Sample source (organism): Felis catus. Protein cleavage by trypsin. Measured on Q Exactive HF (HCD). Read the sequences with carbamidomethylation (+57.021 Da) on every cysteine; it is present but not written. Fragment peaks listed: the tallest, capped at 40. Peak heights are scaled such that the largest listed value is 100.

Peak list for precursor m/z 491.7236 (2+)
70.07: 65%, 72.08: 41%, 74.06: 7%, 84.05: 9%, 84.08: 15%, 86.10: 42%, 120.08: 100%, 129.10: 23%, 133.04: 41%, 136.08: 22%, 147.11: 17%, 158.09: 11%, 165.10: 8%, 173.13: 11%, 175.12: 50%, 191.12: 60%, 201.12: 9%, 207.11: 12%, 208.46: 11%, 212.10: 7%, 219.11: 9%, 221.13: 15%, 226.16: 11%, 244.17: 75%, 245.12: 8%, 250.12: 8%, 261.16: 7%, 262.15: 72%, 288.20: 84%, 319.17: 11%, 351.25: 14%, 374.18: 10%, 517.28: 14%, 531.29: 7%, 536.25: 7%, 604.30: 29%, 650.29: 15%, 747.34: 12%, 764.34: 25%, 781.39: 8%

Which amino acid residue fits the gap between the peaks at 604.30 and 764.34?
The residue mass of cysteine (C) with carbamidomethylation is 160.03, which matches the gap of 160.04.

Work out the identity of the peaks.
86.10 -> L/I immonium, 120.08 -> F immonium, 133.04 -> C(cam) immonium, 158.09 -> y1-NH3, 175.12 -> y1, 191.12 -> a2, 219.11 -> b2, 288.20 -> y2, 517.28 -> y5, 604.30 -> y6, 764.34 -> y7

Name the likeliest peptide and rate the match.
AFCSGGDIR
Posterior probability: 99%

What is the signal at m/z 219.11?
The peak at m/z 219.11 comes from b2, that is, the first 2 residues (AF), charge 1+.

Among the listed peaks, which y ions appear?
y1, y2, y5, y6 and y7.